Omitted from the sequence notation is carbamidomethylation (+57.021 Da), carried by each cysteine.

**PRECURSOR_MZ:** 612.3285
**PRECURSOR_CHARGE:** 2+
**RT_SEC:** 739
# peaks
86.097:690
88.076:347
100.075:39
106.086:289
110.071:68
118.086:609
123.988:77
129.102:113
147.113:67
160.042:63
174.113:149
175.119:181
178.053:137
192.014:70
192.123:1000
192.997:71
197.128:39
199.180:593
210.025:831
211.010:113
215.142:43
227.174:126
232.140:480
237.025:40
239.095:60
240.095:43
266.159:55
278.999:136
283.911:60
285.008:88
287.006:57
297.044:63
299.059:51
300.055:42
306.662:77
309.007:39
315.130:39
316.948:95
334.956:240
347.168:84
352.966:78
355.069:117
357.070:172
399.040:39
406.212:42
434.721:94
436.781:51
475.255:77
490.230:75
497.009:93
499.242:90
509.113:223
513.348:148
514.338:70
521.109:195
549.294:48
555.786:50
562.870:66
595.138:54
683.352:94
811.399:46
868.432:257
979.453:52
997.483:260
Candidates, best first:
1) IIEGGAAHKDGR | firm
Mods: none | Elemental formula: C51H86N18O17 | Intensity explained: 34% | Bond coverage: 9 of 11 | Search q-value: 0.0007 | Observed mass: 1222.642 Da | Residues the ladder does not order: G5-A6, A7-H8
Marked peaks:
imm L/I	86.097
a2+	199.180
y2+	232.140
y10+	997.483
y9+	868.432
y1+	175.119
b2+	227.174
y9++	434.721
y6+	683.352
y10++	499.242
y3+	347.168
y4+	475.255
y10-H2O++	490.230
imm H	110.071
y10-H2O+	979.453
y11++	555.786
y8++	406.212
int EGGA	315.130

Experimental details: Organism(s): Mus musculus. Sample details: material: cerebral cortex; genotype: Cre control; sex: male; time: 3 months of age; extract: anti-14-3-3θ immunoprecipitation. Protease used: trypsin. Precursors were fragmented using HCD; instrument: LTQ Orbitrap Velos.